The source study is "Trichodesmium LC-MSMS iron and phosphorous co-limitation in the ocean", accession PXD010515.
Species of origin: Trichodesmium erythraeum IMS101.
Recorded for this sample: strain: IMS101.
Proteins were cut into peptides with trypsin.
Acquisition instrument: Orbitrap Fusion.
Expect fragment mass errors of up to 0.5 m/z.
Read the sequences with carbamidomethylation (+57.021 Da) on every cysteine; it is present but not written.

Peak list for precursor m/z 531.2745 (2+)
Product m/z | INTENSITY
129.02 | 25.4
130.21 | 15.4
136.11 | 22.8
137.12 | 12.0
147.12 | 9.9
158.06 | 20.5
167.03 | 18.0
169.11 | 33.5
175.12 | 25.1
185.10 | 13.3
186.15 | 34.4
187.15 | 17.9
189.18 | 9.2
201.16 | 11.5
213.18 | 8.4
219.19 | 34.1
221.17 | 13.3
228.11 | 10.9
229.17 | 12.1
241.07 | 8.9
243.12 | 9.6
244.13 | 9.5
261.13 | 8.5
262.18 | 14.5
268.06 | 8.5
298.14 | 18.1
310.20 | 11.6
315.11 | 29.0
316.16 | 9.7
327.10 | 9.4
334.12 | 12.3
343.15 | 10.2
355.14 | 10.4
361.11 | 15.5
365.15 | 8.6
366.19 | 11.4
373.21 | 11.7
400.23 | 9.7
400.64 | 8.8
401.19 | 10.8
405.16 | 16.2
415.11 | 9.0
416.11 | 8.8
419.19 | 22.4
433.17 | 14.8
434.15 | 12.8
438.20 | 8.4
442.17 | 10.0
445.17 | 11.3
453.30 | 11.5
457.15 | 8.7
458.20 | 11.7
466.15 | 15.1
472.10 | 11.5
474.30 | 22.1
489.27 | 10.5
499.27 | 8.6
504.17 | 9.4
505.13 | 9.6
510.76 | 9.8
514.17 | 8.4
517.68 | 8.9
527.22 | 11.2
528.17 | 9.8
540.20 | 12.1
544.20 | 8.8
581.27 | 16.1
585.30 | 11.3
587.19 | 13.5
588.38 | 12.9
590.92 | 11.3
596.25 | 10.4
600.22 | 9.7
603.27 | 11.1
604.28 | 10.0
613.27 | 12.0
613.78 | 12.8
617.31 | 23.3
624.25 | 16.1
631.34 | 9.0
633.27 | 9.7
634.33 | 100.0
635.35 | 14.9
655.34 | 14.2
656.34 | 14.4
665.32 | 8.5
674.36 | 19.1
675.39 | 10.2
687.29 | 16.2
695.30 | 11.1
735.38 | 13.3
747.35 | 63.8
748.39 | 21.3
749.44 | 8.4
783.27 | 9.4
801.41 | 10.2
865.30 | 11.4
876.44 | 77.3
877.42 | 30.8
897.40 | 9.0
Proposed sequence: GQEICLVSR (prob. 99%)
Monoisotopic mass: 1060.5335 Da | Explained intensity: 36% | Backbone bonds with an ion: 7 of 8 | From protein: DUF3386 domain-containing protein (Tery_3401, Q10Z22) | Organism: Trichodesmium erythraeum | Neutral mass: 1060.534 Da
Fragment ions:
158.06 → a2+ or y1-NH3+
169.11 → b2-NH3+
175.12 → y1+
186.15 → b2+
262.18 → y2+
298.14 → b3-NH3+
315.11 → b3+
343.15 → y3-H2O+
361.11 → y3+
474.30 → y4+
617.31 → y5-NH3+
634.33 → y5+
635.35 → y5+ isotope
747.35 → y6+
748.39 → y6+ isotope
876.44 → y7+
877.42 → y7+ isotope